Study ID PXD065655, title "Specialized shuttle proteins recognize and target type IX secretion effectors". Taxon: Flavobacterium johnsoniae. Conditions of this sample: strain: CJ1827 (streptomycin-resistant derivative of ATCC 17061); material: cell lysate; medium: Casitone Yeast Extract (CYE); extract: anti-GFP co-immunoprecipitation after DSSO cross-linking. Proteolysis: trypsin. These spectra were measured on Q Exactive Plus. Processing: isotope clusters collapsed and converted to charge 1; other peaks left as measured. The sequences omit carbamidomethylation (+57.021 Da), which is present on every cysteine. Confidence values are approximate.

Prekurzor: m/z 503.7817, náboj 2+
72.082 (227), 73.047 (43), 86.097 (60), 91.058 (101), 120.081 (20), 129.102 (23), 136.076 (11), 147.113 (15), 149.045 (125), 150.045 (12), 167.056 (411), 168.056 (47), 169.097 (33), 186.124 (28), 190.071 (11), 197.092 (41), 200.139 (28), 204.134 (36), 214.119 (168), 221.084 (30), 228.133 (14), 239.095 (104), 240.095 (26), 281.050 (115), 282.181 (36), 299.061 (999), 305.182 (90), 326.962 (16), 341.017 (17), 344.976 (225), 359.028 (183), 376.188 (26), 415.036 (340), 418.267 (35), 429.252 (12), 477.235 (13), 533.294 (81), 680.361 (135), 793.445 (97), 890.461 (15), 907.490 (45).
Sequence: VNIFDITGK (confidence 0.99)
Formula: C46H75N11O14
Calculated mass: 1005.5495 Da
Mass error: -0.6 ppm
Bond coverage: 8 of 8
Source protein: T9SS sorting signal type C domain-containing protein (SAMN05444388_1341, A0A1M5WDX0)
Position in protein: 410-418
Peptide ends: one end was not made by the enzyme
Order not shown by the fragments: none
Annotated peaks: {"imm. V": 72.082, "b2": 214.119, "y6": 680.361, "y7": 793.445, "y3": 305.182, "y5": 533.294, "imm. L/I": 86.097, "y8": 907.490, "b2-NH3": 197.092, "y2": 204.134, "y4": 418.267, "a2": 186.124, "int(IFD)": 376.188, "y1-H2O": 129.102, "imm. F": 120.081, "y8-NH3": 890.461, "y1": 147.113, "int(FDIT)": 477.235}